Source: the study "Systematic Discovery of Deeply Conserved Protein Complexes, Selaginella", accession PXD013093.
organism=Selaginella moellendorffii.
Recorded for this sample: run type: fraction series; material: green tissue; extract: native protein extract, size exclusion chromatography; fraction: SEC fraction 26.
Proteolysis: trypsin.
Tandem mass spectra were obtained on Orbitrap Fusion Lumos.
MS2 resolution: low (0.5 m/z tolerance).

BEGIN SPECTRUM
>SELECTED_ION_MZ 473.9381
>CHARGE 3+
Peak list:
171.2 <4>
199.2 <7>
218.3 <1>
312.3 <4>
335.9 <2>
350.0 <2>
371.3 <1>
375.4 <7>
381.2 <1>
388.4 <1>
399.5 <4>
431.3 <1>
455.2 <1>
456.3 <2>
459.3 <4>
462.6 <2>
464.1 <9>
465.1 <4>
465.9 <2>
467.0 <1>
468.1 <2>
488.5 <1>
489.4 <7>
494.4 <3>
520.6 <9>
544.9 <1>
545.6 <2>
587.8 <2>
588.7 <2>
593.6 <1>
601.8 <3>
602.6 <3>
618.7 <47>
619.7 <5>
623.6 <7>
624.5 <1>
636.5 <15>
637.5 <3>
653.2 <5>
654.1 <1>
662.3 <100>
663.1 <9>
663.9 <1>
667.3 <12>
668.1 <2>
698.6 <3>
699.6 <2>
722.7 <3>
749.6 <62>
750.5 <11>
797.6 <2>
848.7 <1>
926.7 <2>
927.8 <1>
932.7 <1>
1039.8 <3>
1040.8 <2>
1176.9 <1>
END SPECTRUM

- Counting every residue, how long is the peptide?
  12 residues in total.

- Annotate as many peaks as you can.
  y4 at 494.4, y5 at 623.6, y5 2+ at 312.3, y6 at 722.7, y10 2+ at 618.7, y11 2+ at 662.3, b6 at 698.6, b6 2+ at 350.0, b7 2+ at 399.5, b8 2+ at 464.1, b9 at 1039.8, b9 2+ at 520.6, y11-H2O 2+ at 653.2, y5 isotope at 624.5, b9 isotope at 1040.8

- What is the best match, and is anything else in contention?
  PSFRPLVELYAK
Conf.: 99%

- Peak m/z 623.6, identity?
  The peak at m/z 623.6 is the ion y5, which here means the last 5 residues (ELYAK), charge 1+.

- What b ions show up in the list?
  b6, b7, b8 and b9.

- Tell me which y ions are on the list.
  y4, y5, y6, y10 and y11.